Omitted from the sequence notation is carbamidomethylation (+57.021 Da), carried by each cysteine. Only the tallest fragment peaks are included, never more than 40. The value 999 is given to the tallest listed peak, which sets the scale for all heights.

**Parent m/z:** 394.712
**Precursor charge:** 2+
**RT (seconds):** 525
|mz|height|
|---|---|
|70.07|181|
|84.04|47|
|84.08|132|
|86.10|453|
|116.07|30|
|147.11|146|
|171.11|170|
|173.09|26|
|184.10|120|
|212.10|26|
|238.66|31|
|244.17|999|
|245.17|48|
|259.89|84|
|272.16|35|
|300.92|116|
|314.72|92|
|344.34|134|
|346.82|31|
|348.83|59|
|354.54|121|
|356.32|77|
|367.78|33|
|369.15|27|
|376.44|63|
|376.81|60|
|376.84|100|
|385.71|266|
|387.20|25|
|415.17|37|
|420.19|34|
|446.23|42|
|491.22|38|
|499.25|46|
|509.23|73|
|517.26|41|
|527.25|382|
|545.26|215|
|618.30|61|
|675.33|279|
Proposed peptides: {"LGTASDPK": 0.98}
Molecular formula: C33H57N9O13 | Monoisotopic mass: 787.4076 Da | Taxon: Haloferax mediterranei | Observed mass: 787.409 Da
Interpreted peaks: 244.17 y2; 86.10 imm. L/I; 527.25 b6-H2O; 675.33 y7; 385.71 parent-H2O 2+; 545.26 b6; 70.07 imm. P; 171.11 b2; 618.30 y6; 499.25 y5-H2O; 446.23 y4; 517.26 y5; 272.16 b3; 173.09 TA internal

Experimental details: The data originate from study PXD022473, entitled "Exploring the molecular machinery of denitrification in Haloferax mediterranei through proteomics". The sample was prepared from Haloferax mediterranei ATCC 33500. The sample: strain: R-4 (ATCC 33500); material: membrane fraction (detergent micelles); genotype: wild type; treatment: anaerobic with 50 mM nitrate (denitrifying); time: 6 days anaerobic incubation; medium: 20% salt water with 0.5% yeast extract; extract: Triton X-100 solubilised membrane proteins; method: reversed-phase peptide LC, positive ESI QTOF, Auto MS/MS. Enzyme: trypsin. Fragmentation by CID.